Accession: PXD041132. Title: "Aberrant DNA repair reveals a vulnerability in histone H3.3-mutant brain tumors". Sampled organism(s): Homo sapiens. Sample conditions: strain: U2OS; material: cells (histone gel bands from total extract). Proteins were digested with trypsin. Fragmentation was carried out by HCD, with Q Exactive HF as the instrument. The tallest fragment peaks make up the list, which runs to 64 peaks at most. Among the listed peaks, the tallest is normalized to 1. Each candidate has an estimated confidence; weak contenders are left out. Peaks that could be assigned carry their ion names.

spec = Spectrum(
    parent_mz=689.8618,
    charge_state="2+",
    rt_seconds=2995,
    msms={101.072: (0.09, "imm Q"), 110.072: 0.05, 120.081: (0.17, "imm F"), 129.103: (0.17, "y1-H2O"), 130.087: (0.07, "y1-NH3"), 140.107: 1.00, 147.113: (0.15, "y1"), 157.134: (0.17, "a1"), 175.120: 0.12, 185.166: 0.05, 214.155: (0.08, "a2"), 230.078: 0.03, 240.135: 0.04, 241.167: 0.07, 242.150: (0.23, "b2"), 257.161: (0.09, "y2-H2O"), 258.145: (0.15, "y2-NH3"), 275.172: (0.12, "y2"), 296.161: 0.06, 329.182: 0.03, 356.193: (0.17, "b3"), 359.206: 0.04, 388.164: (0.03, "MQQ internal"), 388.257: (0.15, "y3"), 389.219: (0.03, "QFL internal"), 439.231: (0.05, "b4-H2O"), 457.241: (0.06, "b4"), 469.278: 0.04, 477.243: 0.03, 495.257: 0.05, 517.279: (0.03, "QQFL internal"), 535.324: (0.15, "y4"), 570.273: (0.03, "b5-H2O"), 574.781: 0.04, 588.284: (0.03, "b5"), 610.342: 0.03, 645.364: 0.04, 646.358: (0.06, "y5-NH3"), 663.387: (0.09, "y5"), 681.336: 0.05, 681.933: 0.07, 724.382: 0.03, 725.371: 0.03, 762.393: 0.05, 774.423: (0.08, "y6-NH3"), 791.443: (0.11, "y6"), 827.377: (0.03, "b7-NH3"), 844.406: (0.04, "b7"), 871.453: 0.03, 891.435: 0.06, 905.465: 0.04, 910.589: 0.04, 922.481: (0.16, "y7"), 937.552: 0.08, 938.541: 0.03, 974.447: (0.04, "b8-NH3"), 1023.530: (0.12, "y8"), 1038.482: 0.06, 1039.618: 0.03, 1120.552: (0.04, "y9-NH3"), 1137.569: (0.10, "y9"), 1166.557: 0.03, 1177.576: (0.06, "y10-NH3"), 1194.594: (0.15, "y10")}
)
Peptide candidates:
* K[Propionyl]GNTMQQFLQK (0.55)
* [Propionyl]-KGNTMQQFLQK (0.35)
The peaks do not settle the modification site.
Taxon: Homo sapiens
Precursor neutral mass: 1377.709 Da